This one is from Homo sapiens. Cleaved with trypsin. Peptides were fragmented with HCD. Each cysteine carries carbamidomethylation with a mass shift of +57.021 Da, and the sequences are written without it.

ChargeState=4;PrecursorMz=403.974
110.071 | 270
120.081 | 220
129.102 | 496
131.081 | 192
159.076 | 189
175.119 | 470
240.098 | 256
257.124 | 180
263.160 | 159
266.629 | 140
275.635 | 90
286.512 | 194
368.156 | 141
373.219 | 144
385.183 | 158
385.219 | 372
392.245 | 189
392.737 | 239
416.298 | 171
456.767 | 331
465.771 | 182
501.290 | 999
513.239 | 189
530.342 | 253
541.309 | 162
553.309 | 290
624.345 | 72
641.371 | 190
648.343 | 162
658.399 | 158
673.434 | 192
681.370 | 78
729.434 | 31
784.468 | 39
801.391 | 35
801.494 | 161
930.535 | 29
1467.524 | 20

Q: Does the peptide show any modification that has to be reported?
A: No, there is none to report.

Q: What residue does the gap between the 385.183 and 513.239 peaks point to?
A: The residue matching the gap of 128.056 is glutamine (Q), residue mass 128.059.

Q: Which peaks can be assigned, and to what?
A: {"y1": 175.119, "b2-NH3": 240.098, "b2": 257.124, "b3-NH3": 368.156, "b3": 385.183, "y6-H2O^2": 392.245, "y6-NH3^2": 392.737, "y3": 416.298, "y7-H2O^2": 456.767, "y7^2": 465.771, "y8^2": 501.290, "b4": 513.239, "y5": 673.434, "y6-NH3": 784.468, "y6": 801.494, "y7": 930.535}

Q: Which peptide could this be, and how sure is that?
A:
- QQQQVAEQEKLKR (99%)

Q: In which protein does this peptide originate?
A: Apoptosis-stimulating of p53 protein 2 (TP53BP2, Q13625), residues 166 to 178.

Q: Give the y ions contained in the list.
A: y1, y3, y5, y6, y7 and y8.